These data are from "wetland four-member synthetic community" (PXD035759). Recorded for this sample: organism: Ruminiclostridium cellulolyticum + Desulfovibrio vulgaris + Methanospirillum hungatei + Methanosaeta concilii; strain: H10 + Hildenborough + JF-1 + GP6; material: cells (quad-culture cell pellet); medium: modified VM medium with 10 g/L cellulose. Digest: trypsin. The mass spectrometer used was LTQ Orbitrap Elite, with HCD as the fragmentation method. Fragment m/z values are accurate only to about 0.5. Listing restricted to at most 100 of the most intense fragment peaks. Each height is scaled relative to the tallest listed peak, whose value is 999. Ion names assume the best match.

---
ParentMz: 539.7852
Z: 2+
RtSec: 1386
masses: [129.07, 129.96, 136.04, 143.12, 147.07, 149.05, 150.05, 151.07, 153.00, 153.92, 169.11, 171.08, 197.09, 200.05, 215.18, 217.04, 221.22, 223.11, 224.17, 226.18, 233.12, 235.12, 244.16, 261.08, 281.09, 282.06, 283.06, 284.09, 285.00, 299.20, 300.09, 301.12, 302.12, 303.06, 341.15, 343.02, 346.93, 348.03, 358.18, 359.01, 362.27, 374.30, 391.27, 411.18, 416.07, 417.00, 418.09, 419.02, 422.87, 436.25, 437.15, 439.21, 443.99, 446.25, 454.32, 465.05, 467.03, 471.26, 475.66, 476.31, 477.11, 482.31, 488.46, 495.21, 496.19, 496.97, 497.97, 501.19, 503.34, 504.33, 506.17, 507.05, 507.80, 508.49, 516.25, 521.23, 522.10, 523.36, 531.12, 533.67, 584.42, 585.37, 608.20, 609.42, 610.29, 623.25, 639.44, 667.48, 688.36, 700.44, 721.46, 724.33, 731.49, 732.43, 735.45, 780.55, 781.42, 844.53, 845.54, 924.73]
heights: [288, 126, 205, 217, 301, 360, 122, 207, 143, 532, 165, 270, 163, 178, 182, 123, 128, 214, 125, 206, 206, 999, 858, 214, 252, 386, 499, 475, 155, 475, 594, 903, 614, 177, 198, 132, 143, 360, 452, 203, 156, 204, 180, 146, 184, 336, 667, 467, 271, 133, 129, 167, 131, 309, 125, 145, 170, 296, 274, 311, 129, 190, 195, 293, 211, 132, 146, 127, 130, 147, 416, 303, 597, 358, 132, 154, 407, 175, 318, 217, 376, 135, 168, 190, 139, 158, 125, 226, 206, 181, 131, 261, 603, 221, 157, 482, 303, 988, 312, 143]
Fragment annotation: 147.07: y1 +K, 244.16: y2 +P, 358.18: y3 +N, 471.26: y4 +L, 584.42: y5 +I, 731.49: y6 +M(ox), 844.53: y7 +I, 235.12: b2 +SM(ox), 495.21: b4 +IM(ox), 721.46: b6 +IL, 226.18: y2-H2O, 454.32: y4-NH3, 217.04: b2-H2O, 531.12: p-H2O(2+), 585.37: y5 13C, 732.43: y6 13C, 845.54: y7 13C
Top candidate: SM(ox)IM(ox)ILNPK (prob. 99%)
PTMs: oxidation on M2 and oxidation on M4
Molecular formula: C46H83N11O14S2
Calculated monoisotopic mass: 1077.5562 Da
Error: -0.4 ppm
Matched intensity: 24%
Cleavages seen: 7 of 8
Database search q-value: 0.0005
Observed mass: 1077.556 Da
Stretches of unproven order: S1-M2